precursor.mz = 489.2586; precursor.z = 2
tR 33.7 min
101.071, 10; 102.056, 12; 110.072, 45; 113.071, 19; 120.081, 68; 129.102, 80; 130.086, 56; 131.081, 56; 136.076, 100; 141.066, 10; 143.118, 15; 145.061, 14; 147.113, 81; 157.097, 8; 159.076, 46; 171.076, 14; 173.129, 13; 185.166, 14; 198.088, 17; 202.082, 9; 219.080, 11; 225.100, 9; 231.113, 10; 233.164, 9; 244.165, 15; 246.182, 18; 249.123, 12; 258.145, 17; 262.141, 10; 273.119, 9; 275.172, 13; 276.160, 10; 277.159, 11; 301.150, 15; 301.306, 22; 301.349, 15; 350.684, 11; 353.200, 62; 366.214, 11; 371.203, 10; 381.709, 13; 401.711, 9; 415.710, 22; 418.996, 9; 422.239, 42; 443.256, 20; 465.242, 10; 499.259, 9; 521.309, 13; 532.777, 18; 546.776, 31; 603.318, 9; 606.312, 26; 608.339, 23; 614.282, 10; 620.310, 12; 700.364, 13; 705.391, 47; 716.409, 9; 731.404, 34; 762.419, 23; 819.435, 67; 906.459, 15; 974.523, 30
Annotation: 147.11 y1, 129.10 y1-H2O, 120.08 imm F, 819.44 y8, 353.20 y6++, 130.09 y1-NH3, 131.08 a2, 705.39 y6, 159.08 b2, 422.24 y3, 608.34 y5, 762.42 y7, 258.15 y2-NH3, 198.09 b3-H2O, 906.46 y9, 145.06 int(SG), 275.17 y2, 381.71 y7++, 521.31 y4, 101.07 imm Q, 141.07 b2-H2O, 202.08 int(SGG), 401.71 y8-NH3++, 273.12 b4
Best candidate: ASGGPSVFQK
How sure: 99%
Elemental formula: C43H68N12O14
Monoisotopic mass: 976.4978 Da
Precursor mass error: +5.0 ppm
Matched intensity: 53%
Organism: Mus musculus
Stretches of unproven order: none

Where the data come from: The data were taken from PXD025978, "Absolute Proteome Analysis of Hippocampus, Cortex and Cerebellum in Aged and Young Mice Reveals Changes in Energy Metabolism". Origin (species): Mus musculus. The sample: strain: C57BL/10J; extract: SDS lysate, MED FASP LysC and trypsin digest. Enzyme used for proteolysis: trypsin. MS instrument: Q Exactive HF | fragmentation: HCD.